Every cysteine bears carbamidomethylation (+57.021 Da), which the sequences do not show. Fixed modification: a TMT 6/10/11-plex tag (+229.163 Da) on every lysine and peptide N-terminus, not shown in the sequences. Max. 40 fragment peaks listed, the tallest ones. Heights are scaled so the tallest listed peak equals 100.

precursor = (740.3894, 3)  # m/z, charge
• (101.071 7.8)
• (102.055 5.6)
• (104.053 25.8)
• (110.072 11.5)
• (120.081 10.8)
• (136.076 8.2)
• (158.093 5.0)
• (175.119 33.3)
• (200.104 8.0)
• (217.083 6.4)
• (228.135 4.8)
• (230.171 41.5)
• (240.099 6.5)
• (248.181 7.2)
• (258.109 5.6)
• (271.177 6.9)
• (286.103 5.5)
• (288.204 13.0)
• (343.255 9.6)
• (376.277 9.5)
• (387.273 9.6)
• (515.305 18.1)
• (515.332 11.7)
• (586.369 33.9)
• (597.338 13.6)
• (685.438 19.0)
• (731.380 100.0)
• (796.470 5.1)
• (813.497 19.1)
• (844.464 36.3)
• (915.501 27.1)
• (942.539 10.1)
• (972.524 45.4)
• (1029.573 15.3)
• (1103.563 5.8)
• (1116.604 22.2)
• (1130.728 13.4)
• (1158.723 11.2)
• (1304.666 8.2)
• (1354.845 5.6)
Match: IGDTDLAGMSSEQVAQVLR
Chance of being right: 99%
Modifications: only the fixed ones; Monoisotopic mass: 2218.1466 Da; Mass error: -0.1 ppm; Backbone bonds with an ion: 16 of 18; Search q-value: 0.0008; Neutral mass: 2218.146 Da; Order not fixed by the main ion series: G2-D3, T4-D5
Explained peaks:
- 101.071: Imm-Q
- 102.055: Imm-E
- 104.053: Imm-M
- 158.093: y1-NH3
- 175.119: y1
- 200.104: internal-AQ
- 217.083: internal-DT
- 228.135: internal-QV
- 230.171: intact tag
- 240.099: internal-EQ-H2O
- 258.109: internal-EQ
- 271.177: y2-NH3
- 288.204: y2
- 343.255: b1
- 387.273: y3
- 515.305: b3
- 515.332: y4
- 586.369: y5
- 685.438: y6
- 731.380: b5
- 796.470: y7-NH3
- 813.497: y7
- 844.464: b6
- 915.501: b7
- 942.539: y8
- 972.524: b8
- 1029.573: y9
- 1103.563: b9
- 1116.604: y10
- 1304.666: y12

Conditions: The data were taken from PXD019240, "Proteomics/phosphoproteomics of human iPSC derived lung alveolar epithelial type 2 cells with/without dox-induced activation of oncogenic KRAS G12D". The specimen is from Homo sapiens. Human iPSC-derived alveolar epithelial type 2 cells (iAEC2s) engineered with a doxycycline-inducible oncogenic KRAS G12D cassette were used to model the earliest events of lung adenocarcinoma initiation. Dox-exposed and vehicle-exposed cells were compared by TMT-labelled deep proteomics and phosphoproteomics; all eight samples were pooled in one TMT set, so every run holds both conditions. Sample details: strain: iPSC line with NKX2-1 GFP and SFTPC tdTomato reporters; material: iPSC-derived alveolar epithelial type 2 cells; genotype: doxycycline-inducible KRAS G12D in AAVS1; extract: whole proteome; tmt mix: doxycycline vs vehicle. Protein digestion was performed with trypsin. Note that the instrument was Q Exactive HF-X. The software merged each recognised isotope cluster into one peak at charge 1.